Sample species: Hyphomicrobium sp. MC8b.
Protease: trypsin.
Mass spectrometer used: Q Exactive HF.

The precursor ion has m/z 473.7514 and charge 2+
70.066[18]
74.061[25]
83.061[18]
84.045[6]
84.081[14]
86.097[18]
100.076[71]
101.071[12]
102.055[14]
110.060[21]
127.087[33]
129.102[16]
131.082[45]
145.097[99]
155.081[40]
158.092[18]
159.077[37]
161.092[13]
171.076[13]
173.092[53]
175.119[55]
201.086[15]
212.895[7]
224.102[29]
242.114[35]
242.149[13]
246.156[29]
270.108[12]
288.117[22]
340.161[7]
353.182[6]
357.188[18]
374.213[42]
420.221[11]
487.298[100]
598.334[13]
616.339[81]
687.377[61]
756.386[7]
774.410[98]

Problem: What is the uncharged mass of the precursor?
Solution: The expression (m/z − 1.00728) × 2 evaluates to 945.488 Da.

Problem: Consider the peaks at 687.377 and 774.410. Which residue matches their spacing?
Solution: A gap of 87.033 fits serine (S), residue mass 87.032.

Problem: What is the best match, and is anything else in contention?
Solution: ATSAELQAR
Reliability: 99%

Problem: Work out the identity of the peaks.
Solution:
- 74.061: immonium T
- 84.045: immonium E-H2O
- 86.097: immonium L/I
- 101.071: immonium Q
- 102.055: immonium E
- 131.082: int SA-CO
- 145.097: a2
- 155.081: b2-H2O
- 158.092: y1-NH3
- 159.077: int SA
- 173.092: b2
- 175.119: y1
- 201.086: int AE
- 242.114: b3-H2O
- 242.149: int LQ
- 246.156: y2
- 270.108: int SAE-H2O
- 288.117: int SAE
- 357.188: y3-NH3
- 374.213: y3
- 487.298: y4
- 598.334: y5-H2O
- 616.339: y5
- 687.377: y6
- 774.410: y7

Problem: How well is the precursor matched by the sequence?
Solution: Theory gives m/z 473.7513; the error is then +0.3 ppm.

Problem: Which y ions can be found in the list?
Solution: y1, y2, y3, y4, y5, y6 and y7.